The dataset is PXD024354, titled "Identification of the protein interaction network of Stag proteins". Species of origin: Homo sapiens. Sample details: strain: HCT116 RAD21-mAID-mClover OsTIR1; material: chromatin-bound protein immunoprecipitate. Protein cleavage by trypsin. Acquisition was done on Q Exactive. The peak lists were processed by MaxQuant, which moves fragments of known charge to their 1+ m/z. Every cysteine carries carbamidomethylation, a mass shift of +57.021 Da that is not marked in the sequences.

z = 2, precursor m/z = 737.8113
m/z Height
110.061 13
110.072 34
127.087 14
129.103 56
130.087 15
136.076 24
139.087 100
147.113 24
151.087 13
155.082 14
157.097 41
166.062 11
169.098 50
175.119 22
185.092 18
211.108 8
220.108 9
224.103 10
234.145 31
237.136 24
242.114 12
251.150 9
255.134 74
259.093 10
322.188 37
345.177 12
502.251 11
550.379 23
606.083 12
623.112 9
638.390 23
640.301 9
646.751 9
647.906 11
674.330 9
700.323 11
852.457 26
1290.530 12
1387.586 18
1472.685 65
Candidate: SPGGGGGSDYNYESK (probable)
Formula: C61H87N17O26; Precursor mass error: +4.9 ppm; Share of listed intensity explained: 30%; Backbone bonds with an ion: 6 of 14; Protein's organism: Homo sapiens; Measured neutral mass: 1473.608 Da
Matched peaks:
mz,ion
129.103,y1-H2O
130.087,y1-NH3
136.076,imm(Y)
147.113,y1
157.097,a2
185.092,b2
224.103,b3-H2O
234.145,y2
242.114,b3
345.177,y3-H2O
640.301,y5
1290.530,y13
1387.586,y14